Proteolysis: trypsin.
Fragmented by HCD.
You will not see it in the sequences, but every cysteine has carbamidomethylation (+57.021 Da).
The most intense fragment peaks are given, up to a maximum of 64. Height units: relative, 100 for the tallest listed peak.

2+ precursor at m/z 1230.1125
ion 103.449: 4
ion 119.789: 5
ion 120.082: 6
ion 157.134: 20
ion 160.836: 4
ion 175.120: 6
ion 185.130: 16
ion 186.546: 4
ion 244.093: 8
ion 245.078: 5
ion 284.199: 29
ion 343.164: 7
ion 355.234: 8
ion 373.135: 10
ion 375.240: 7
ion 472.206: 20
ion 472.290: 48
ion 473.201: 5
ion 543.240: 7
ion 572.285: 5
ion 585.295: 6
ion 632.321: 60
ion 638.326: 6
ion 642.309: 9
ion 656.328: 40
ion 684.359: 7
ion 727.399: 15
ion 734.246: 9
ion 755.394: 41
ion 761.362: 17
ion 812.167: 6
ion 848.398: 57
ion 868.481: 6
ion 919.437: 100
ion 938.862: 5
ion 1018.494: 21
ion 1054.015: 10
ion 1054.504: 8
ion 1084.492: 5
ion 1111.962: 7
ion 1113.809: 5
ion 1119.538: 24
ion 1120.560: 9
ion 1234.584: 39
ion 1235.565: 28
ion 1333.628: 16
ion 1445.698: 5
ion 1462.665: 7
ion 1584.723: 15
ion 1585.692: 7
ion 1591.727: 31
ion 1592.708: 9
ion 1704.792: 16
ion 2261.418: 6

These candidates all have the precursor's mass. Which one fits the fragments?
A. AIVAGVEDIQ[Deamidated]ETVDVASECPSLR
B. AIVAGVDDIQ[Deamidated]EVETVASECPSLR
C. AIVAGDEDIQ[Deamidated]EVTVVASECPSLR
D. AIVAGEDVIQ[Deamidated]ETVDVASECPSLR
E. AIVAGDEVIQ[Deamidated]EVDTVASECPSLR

Candidate E.

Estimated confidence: high
Peaks accounted for:
919.44  y8
632.32  y5
848.40  y7
472.29  y4
755.39  b8
656.33  b7
1234.58  y11
1591.73  y14
284.20  b3
1119.54  y10
1018.49  y9
157.13  a2
761.36  y6
185.13  b2
1333.63  y12
1704.79  y15
727.40  a8
373.14  AGDE internal
244.09  AGD internal
355.23  b4
343.16  VAGD internal
1462.67  y13
375.24  y3
868.48  b9
638.33  b7-H2O
175.12  y1
245.08  DE internal